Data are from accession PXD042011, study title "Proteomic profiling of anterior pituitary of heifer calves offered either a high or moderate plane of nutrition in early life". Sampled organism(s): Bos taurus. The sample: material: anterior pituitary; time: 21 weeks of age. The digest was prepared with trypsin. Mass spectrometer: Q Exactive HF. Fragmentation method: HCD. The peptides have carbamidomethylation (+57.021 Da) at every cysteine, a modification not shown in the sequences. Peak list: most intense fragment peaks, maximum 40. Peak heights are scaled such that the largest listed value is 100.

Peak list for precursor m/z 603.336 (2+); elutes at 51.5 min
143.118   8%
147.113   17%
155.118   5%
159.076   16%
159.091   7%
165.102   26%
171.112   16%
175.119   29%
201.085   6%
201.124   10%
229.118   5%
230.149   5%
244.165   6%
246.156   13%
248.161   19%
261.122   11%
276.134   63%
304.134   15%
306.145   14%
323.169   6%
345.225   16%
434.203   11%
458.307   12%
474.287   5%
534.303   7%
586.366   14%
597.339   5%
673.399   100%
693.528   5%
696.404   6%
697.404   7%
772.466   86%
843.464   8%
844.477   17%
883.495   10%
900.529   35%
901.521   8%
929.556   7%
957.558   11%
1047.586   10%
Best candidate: SAFQVSQIVAR
Est. probability: 0.99
PTMs: none
Formula: C53H88N16O16
Monoisotopic mass: 1204.6564 Da
Matched intensity: 67%
Protein: Uncharacterized protein (LOC782391, G3N1E7)
Position in protein: 110-120
Organism: Bos taurus
Neutral mass: 1204.657 Da
Fragment matches:
y1 175.119
y2 246.156
y3 345.225
y4 458.307
y5 586.366
y6 673.399
y7 772.466
y8 900.529
y9 1047.586
b2 159.076
b3 306.145
b4 434.203
y8-NH3 883.495
internal-VA-CO 143.118
internal-VA 171.112
internal-FQ 276.134